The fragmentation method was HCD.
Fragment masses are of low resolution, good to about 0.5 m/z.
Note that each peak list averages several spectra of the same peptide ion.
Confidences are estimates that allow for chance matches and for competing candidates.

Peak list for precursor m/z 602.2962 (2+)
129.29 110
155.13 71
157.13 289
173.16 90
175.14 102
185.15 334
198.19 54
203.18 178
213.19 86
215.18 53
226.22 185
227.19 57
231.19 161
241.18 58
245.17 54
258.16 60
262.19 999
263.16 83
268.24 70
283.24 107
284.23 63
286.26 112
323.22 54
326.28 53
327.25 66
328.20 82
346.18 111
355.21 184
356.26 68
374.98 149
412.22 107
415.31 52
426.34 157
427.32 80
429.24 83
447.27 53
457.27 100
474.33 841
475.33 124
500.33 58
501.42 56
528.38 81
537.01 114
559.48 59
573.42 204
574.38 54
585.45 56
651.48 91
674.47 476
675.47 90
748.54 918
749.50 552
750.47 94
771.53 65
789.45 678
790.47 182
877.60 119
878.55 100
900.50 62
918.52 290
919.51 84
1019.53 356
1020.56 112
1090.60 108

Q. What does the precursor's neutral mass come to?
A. Result 1202.578 Da; calc: (m/z − 1.00728) × 2.

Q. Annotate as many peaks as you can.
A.
* 157.13 = a2 or y1-H2O
* 175.14 = y1
* 185.15 = b2
* 245.17 = y2-NH3
* 258.16 = a3
* 262.19 = y2
* 268.24 = b3-H2O
* 286.26 = b3
* 415.31 = b4
* 457.27 = y4-NH3
* 474.33 = y4
* 475.33 = y4 iso1
* 537.01 = y10-H2O++
* 573.42 = y5
* 574.38 = y5 iso1
* 674.47 = y6
* 675.47 = y6 iso1
* 771.53 = y7-H2O
* 789.45 = y7
* 790.47 = y7 iso1
* 900.50 = y8-H2O
* 918.52 = y8
* 919.51 = y8 iso1
* 1019.53 = y9
* 1020.56 = y9 iso1
* 1090.60 = y10

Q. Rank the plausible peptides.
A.
- LATEDTVPDSR | 99%

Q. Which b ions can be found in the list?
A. b2, b3 and b4.